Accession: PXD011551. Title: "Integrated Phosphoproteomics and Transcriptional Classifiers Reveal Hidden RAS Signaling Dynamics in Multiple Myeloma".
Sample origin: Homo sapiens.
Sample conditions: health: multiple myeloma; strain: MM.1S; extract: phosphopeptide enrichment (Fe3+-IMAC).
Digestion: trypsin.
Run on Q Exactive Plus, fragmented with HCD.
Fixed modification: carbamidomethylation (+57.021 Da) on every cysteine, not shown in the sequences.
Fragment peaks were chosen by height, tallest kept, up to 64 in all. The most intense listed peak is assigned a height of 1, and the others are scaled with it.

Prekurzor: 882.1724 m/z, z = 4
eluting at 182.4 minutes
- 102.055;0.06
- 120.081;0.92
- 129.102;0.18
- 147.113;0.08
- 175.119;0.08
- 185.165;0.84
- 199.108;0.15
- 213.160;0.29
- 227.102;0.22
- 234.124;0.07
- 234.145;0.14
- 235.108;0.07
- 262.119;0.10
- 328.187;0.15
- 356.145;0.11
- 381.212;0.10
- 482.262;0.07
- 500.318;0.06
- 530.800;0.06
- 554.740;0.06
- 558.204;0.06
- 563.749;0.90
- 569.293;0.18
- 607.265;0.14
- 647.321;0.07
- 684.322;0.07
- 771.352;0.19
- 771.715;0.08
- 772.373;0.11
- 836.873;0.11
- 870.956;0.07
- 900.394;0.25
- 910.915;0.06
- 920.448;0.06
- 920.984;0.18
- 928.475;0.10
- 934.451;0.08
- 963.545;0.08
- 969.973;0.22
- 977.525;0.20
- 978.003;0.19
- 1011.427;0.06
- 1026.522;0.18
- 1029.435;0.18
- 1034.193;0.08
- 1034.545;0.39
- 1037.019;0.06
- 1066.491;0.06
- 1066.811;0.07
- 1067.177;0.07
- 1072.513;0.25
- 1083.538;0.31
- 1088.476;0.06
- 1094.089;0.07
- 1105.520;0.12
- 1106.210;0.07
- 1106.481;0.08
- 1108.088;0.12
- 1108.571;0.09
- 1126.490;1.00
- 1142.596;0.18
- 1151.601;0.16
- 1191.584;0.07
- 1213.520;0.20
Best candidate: LVDVS[+79.9663]PDRGSPPSRVPQALNFSPEESDSTFSK
Probability: 85%
Other contenders: LVDVSPDRGS[+79.9663]PPSRVPQALNFSPEESDSTFSK (15%)
Modified residues: phosphorylation on S5; Molecular formula: C149H234N41O56P; Explained intensity: 81%; Bond coverage: 19 of 31; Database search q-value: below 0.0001; Protein: G2 and S phase-expressed protein 1 (GTSE1, Q9NYZ3); Location: 590-621; Organism: Homo sapiens; Observed mass: 3524.660 Da; Order not shown by the fragments: L1-V2, V4-S10, P11-R14, V15-Q17
Fragment matches under the best match: E immonium = 102.055, F immonium = 120.081, y1-H2O = 129.102, y1 = 147.113, a2 = 185.165, int(PE-CO) = 199.108, b2 = 213.160, int(PE) = 227.102, int(NF-CO) = 234.124, y2 = 234.145, int(FS) = 235.108, int(NF) = 262.119, b3 = 328.187, int(PEE) = 356.145, y3 = 381.212, y4 = 482.262, y10-H2O++ = 554.740, int(PEESD) = 558.204, y10++ = 563.749, y5 = 569.293, y11++ = 607.265, y6 = 684.322, y7 = 771.352, b21+++ = 771.715, b14++ = 772.373, y8 = 900.394, b18-H3PO4++ = 920.984, b17++ = 934.451, b18++ = 969.973, b19-H3PO4++ = 977.525, y9-H2O = 1011.427, b19++ = 1026.522, y9 = 1029.435, b20-H3PO4++ = 1034.545, b20++ = 1083.538, b10-H2O = 1088.476, b10 = 1106.481, b21-H3PO4++ = 1108.088, y10 = 1126.490, b22-H3PO4++ = 1151.601, b22-H2O++ = 1191.584, y11 = 1213.520